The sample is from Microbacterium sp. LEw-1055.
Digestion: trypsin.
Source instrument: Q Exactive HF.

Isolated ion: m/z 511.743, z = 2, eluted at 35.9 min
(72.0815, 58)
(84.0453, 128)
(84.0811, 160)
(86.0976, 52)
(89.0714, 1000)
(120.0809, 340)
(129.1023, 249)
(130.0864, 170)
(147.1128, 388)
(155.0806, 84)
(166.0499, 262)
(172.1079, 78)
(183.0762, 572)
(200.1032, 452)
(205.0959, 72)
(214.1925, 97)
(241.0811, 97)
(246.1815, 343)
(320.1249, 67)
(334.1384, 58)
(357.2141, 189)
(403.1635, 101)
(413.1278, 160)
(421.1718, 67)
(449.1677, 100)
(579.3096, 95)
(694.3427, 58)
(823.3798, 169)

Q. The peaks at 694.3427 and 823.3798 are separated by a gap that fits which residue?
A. Gap: 129.0371 | Match: glutamate (E) | Residue mass: 129.0426

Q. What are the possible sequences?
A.
#1 AQEDGFEVK - secure

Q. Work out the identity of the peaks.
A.
* 183.0762 = b2-NH3
* 200.1032 = b2
* 147.1128 = y1
* 246.1815 = y2
* 120.0809 = immonium F
* 129.1023 = y1-H2O
* 357.2141 = y3-H2O
* 130.0864 = y1-NH3
* 823.3798 = y7
* 84.0811 = immonium K-NH3
* 84.0453 = immonium E-H2O
* 449.1677 = internal EDGF
* 579.3096 = y5
* 172.1079 = a2
* 205.0959 = internal GF
* 320.1249 = internal DGF
* 334.1384 = internal GFE
* 72.0815 = immonium V
* 694.3427 = y6

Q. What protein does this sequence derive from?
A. Ketol-acid reductoisomerase (NADP(+)) (ilvC, A0A147F7R1, Microbacterium testaceum), residues 57 to 65.

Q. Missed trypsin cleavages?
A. No missed sites.

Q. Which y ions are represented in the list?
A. y1, y2, y5, y6 and y7.

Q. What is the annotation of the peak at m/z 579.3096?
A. m/z 579.3096 is identified as y5, representing the last 5 residues (GFEVK), charge 1+.